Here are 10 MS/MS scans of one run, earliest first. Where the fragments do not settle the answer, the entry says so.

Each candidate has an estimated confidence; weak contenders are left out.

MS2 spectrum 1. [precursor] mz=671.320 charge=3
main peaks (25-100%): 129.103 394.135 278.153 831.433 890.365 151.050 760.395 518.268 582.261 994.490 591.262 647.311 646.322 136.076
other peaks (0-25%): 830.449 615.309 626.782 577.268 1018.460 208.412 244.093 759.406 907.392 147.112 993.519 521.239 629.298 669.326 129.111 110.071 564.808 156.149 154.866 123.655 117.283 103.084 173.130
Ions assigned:
- 518.268: y4
- 647.311: y5
- 760.395: y6
- 831.433: y7
- 994.490: y8
- 615.309: b5
- 890.365: b7
- 1018.460: b8
- 591.262: b9^2+
- 626.782: b10^2+
- 629.298: y5-H2O
- 582.261: b9-H2O^2+
- 173.130: a2
- 136.076: imm(Y)
Top hit: ISREEC(cam)DKYALQ(deam)SQQR (fairly high, 85%)
Backbone bonds with an ion: 7 of 15
Taxon: Homo sapiens
Neutral mass: 2010.938 Da

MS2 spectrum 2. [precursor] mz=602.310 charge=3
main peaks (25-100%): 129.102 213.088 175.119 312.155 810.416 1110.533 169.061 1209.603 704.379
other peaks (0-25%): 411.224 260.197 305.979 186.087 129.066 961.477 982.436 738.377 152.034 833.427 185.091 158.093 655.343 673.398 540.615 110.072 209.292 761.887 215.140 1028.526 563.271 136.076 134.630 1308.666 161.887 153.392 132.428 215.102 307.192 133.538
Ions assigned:
- 175.119: y1
- 738.377: y5
- 982.436: y7
- 1110.533: y8
- 1209.603: y9
- 1308.666: y10
- 704.379: y11^2+
- 761.887: y12^2+
- 810.416: y13^2+
- 540.615: y13^3+
- 186.087: b2
- 169.061: b2-NH3
- 158.093: a2
- 312.155: int PDV
- 411.224: int PDVV
- 136.076: imm(Y)
Top hit: GQPDVVVKEDE(me)EYKR (very low, 35%); GQPDVVVKEDEE(me)YKR (very low, 35%); GQPDVVVKEDEEYK(me)R (very low, 20%)
The fragments leave the site open.
Taxon: Homo sapiens
Neutral mass: 1803.908 Da

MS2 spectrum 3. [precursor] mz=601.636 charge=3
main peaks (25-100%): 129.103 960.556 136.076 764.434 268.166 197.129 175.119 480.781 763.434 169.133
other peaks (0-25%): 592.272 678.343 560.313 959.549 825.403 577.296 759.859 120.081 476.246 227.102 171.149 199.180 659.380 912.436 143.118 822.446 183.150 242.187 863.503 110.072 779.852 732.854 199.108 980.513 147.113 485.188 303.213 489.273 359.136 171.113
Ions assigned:
- 175.119: y1
- 303.213: y2
- 489.273: y4
- 560.313: y5
- 659.380: y6
- 822.446: y7
- 980.513: y9
- 732.854: y13^2+
- 197.129: b2
- 268.166: b3
- 759.859: y14-NH3^2+
- 169.133: a2
- 485.188: int PEEE
- 136.076: imm(Y)
Top hit: (+26)-LGAAPEEESAYVAGEKR (fairly high, 85%)
Backbone bonds with an ion: 10 of 16
Taxon: Homo sapiens
Neutral mass: 1801.886 Da

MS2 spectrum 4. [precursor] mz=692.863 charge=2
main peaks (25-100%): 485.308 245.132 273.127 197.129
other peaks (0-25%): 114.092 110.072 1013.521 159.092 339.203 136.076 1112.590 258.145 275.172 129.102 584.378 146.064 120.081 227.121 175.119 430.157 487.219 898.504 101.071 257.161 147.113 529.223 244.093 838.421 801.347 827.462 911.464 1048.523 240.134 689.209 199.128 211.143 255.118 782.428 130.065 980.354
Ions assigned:
- 147.113: y1
- 275.172: y2
- 485.308: y4
- 584.378: y5
- 827.462: y7
- 898.504: y8
- 1013.521: y9
- 1112.590: y10
- 273.127: b2
- 487.219: b4
- 801.347: b7
- 129.102: y1-H2O
- 257.161: y2-H2O
- 258.145: y2-NH3
- 255.118: b2-H2O
- 245.132: a2
- 197.129: int VP
- 211.143: int PI
- 244.093: int NE
- 339.203: int PIQ
- 430.157: int DANE
- 101.071: imm(Q)
Top hit: (+26)-VM(ox)VDANEVPIQK (fairly high, 85%)
Backbone bonds with an ion: 8 of 11
Taxon: Homo sapiens
Neutral mass: 1383.711 Da

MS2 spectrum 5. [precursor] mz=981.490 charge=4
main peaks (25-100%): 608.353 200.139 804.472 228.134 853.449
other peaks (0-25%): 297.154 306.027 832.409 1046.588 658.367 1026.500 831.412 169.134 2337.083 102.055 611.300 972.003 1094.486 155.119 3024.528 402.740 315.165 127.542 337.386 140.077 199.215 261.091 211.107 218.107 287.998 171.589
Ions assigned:
- 608.353: y5
- 804.472: y7
- 402.740: y7^2+
- 1046.588: y9
- 228.134: b2
- 315.165: b3
- 211.107: b2-NH3
- 297.154: b3-H2O
- 611.300: b6-NH3
- 200.139: a2
- 261.091: int EM
- 658.367: int PVPHNI
- 102.055: imm(E)
Top hit: NLSLEAIQLC(cam)DRDGNKSQDSGIAEMEELPVPHNIK with an M+2 precursor (low, 50%); NLSLEAIQLC(cam)DRDGN(deam)KSQDSGIAEMEELPVPHNIK with an M+1 precursor (very low, 5%)
The 1 Da shift has two readings: isotope or deamidation.
Neutral mass: 3921.931 Da (M+2 peak)

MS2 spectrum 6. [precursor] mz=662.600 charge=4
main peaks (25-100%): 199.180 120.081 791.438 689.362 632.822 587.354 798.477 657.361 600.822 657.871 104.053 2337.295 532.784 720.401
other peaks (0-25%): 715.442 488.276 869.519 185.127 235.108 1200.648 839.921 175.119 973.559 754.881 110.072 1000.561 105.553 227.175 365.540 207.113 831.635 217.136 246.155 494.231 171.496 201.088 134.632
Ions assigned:
- 175.119: y1
- 246.155: y2
- 488.276: y4
- 587.354: y5
- 715.442: y6
- 532.784: y9^2+
- 632.822: y11^2+
- 689.362: y12^2+
- 754.881: y13^2+
- 227.175: b2
- 720.401: b6
- 791.438: b7
- 1000.561: y9-CH4SO
- 600.822: y11-CH4SO^2+
- 657.361: y12-CH4SO^2+
- 973.559: b9-H2O
- 199.180: a2
- 185.127: int AI
- 201.088: int AE
- 207.113: int SF-CO
- 235.108: int SF
- 494.231: int VEHQ
- 104.053: imm(M)
- 110.072: imm(H)
- 120.081: imm(F)
Top hit: LLVEHQAISFMLAEM(ox)AMKVELAR with an M+1 precursor (low, 60%); LLVEHQAISFMLAEMAM(ox)KVELAR with an M+1 precursor (low, 40%)
The fragments leave the site open.
Taxon: Homo sapiens
Neutral mass: 2646.371 Da (M+1 peak)

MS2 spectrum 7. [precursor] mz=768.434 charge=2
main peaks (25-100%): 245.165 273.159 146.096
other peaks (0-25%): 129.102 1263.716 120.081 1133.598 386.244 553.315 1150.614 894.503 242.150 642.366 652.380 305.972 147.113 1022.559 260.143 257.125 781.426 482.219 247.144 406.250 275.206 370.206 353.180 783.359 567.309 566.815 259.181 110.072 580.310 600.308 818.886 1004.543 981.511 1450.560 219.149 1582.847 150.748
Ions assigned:
- 147.113: y1
- 275.206: y2
- 406.250: y3
- 553.315: y4
- 652.380: y5
- 781.426: y6
- 894.503: y7
- 1022.559: y8
- 1150.614: y9
- 1263.716: y10
- 273.159: b2
- 386.244: b3
- 642.366: b5
- 129.102: y1-H2O
- 1004.543: y8-H2O
- 1133.598: y9-NH3
- 566.815: y9-H2O^2+
- 567.309: y9-NH3^2+
- 245.165: a2
- 219.149: int VF-CO
- 242.150: int LQ
- 247.144: int VF
- 257.125: int QQ
- 260.143: int MK
- 370.206: int LQQ
- 120.081: imm(F)
Top hit: (+26)-VFLQQLEVFMKK (fairly high, 85%)
Backbone bonds with an ion: 10 of 11
Taxon: Homo sapiens
Neutral mass: 1534.853 Da

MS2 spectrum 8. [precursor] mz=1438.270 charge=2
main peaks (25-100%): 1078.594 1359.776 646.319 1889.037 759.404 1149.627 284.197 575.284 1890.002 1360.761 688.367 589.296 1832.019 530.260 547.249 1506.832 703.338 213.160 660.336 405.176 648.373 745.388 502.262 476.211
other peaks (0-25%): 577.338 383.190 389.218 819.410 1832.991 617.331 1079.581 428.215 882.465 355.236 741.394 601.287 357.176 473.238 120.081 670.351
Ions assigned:
- 577.338: y5
- 648.373: y6
- 882.465: y8
- 1078.594: y10
- 1149.627: y11
- 1359.776: y13
- 1506.832: y14
- 1889.037: y17
- 213.160: b2
- 284.197: b3
- 617.331: b6
- 688.367: b7
- 759.404: b8
- 670.351: b7-H2O
- 741.394: b8-H2O
- 357.176: int DAAV
- 383.190: int PID(cam)
- 389.218: int VAFA
- 405.176: int AFAD
- 530.260: int PID(cam)F
- 589.296: int PVYAAS
- 120.081: imm(F)
Top hit: IVAFADAAVEPID(cam)FPIAPVYAASMVLK (low, 45%); IVAFADAAVE(cam)PIDFPIAPVYAASMVLK (very low, 25%)
The fragments leave the site open.
Neutral mass: 2874.525 Da

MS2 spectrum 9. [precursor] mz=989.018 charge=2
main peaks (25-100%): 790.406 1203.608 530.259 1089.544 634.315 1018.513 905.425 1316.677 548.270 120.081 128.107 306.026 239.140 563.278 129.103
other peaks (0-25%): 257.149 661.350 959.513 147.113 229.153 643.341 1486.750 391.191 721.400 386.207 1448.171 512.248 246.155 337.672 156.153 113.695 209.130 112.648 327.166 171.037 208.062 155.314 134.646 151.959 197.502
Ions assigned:
- 246.155: y2
- 563.278: y5
- 634.315: y6
- 790.406: y8
- 905.425: y9
- 1018.513: y10
- 1089.544: y11
- 1203.608: y12
- 1316.677: y13
- 257.149: b2
- 548.270: b5
- 661.350: b6
- 959.513: b9
- 239.140: b2-H2O
- 386.207: b3-H2O
- 530.259: b5-H2O
- 643.341: b6-H2O
- 128.107: a1
- 229.153: a2
- 120.081: imm(F)
Top hit: (ac)-LTFSGLLNALDGVASTEAR (medium, 80%)
Neutral mass: 1976.021 Da

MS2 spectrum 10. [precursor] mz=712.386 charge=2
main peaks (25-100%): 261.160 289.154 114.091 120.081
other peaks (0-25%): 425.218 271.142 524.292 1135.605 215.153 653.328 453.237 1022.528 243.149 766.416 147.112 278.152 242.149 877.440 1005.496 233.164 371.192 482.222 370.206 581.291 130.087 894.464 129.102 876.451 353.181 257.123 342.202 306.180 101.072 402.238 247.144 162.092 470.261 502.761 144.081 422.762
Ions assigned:
- 147.112: y1
- 278.152: y2
- 425.218: y3
- 524.292: y4
- 653.328: y5
- 766.416: y6
- 894.464: y7
- 1022.528: y8
- 1135.605: y9
- 289.154: b2
- 402.238: b3
- 129.102: y1-H2O
- 130.087: y1-NH3
- 876.451: y7-H2O
- 877.440: y7-NH3
- 1005.496: y8-NH3
- 502.761: y8-H2O^2+
- 271.142: b2-H2O
- 114.091: a1
- 261.160: a2
- 242.149: int LQ
- 247.144: int VF
- 257.123: int QQ
- 342.202: int LEV
- 353.181: int QLE-H2O
- 370.206: int LQQ
- 371.192: int QLE
- 470.261: int QLEV
- 101.072: imm(Q)
- 120.081: imm(F)
Top hit: (ac)-VFLQQLEVFMK (medium, 80%)
Neutral mass: 1422.757 Da

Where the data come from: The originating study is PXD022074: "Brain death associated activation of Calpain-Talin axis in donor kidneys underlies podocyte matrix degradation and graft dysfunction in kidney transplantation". The sample under study is from Homo sapiens. The sample: run type: fraction series; material: kidney cortex biopsy, pooled; fraction: gel slice 15. Enzyme used for proteolysis: trypsin. Spectrometer: Q Exactive HF.